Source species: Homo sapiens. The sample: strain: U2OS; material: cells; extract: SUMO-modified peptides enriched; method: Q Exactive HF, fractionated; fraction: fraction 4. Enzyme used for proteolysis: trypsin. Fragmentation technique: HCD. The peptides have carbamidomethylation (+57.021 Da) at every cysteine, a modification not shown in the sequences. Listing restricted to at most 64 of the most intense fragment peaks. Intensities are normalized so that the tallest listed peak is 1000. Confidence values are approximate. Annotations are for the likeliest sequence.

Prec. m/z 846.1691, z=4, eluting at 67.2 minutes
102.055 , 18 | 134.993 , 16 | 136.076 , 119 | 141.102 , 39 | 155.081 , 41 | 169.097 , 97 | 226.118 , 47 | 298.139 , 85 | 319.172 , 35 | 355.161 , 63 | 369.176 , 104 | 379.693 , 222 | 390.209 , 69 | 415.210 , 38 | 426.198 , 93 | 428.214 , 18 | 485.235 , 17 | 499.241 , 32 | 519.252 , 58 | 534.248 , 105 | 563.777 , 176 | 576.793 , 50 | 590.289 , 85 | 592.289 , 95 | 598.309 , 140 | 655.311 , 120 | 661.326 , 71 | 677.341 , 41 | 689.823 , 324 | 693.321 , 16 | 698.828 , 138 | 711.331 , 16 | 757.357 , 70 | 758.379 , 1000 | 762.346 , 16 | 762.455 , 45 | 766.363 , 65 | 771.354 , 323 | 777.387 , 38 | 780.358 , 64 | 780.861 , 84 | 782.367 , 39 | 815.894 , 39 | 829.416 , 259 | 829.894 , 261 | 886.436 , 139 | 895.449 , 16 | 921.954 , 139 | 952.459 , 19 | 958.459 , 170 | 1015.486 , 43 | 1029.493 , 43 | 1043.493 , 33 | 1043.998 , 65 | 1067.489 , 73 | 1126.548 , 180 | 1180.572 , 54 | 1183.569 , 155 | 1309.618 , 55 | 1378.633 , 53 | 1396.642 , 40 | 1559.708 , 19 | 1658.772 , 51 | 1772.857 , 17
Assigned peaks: 319.172 (y3 +SGR), 390.209 (y4 +A), 519.252 (y5 +E), 590.289 (y6 +A), 661.326 (y7 +A), 758.379 (y8 +P), 379.693 (y8 2+), 829.416 (y9 +A), 415.210 (y9 2+), 958.459 (y10 +E), 1029.493 (y11 +A), 1126.548 (y12 +P), 563.777 (y12 2+), 1183.569 (y13 +G), 592.289 (y13 2+), 677.341 (y15 2+ +GL), 499.241 (b4), 598.309 (b5 +V), 952.459 (b8 +PEQ), 1067.489 (b9 +D), 534.248 (b9 2+), 1180.572 (b10 +I), 1309.618 (b11 +E), 655.311 (b11 2+), 1396.642 (b12 +S), 698.828 (b12 2+), 1559.708 (b13 +Y), 780.358 (b13 2+), 1658.772 (b14 +V), 829.894 (b14 2+), 886.436 (b15 2+ +L), 921.954 (b16 2+ +A), 1043.493 (b19 2+ +ADG), 1378.633 (b12-H2O), 689.823 (b12-H2O 2+), 771.354 (b13-H2O 2+), 141.102 (PA-CO internal), 155.081 (GP internal), 169.097 (PA internal), 226.118 (GPA internal), 298.139 (PAE internal), 355.161 (PEQ internal), 369.176 (PAEA internal), 102.055 (immonium E), 136.076 (immonium Y), 780.861 (b13 2+ isotope), 1043.998 (b19 2+ isotope)
Likeliest peptide: (pyro)-QHLHVPEQDIESYVLAADGLGPAEAPAAEASGR - 99%
Modified residues: cyclisation to pyroglutamate on the N-terminus | Molecular formula: C147H225N41O51 | Theoretical neutral mass: 3380.6273 Da | Error: +5.9 ppm | Protein match: Ras-responsive element-binding protein 1 (RREB1, Q92766) | Residues: 812-844 | Species: Homo sapiens | Neutral mass: 3380.647 Da